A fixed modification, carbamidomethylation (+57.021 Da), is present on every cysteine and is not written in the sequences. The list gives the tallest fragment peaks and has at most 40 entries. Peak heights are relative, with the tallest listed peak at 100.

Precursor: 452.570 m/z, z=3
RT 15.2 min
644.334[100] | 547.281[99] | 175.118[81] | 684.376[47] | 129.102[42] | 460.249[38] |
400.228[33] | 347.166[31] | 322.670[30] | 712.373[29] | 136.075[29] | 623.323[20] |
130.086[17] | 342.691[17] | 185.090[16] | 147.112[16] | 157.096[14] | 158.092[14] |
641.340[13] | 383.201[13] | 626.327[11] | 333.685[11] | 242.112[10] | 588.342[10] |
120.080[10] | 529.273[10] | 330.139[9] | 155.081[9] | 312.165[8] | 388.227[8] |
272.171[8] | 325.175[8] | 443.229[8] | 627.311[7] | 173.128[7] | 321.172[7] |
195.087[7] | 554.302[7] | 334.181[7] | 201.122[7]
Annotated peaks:
y1 175.118
y3 347.166
y4 460.249
y5 547.281
y6 644.334
y6 2+ 322.670
b3 400.228
b5 554.302
b6 641.340
b6 2+ 321.172
b7 712.373
y1-NH3 158.092
y3-NH3 330.139
y5-H2O 529.273
y6-H2O 626.327
y6-NH3 627.311
b3-NH3 383.201
b6-H2O 623.323
b6-H2O 2+ 312.165
a7 684.376
int PG 155.081
int PS-CO 157.096
int SL-CO 173.128
int PS 185.090
int SL 201.122
int PGS 242.112
Candidates, best first: {"KRDPGSAPSLGDR": "confident, 99%"}
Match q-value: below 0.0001; Protein: DNA polymerase delta catalytic subunit (Pold1, P52431)

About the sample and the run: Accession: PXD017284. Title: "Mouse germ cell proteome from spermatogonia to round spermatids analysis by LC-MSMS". Source organism: Mus musculus. The sample: material: male germ cells; fraction: fraction 1. Digest: trypsin. The spectra come from Q Exactive HF, and fragmentation was by HCD.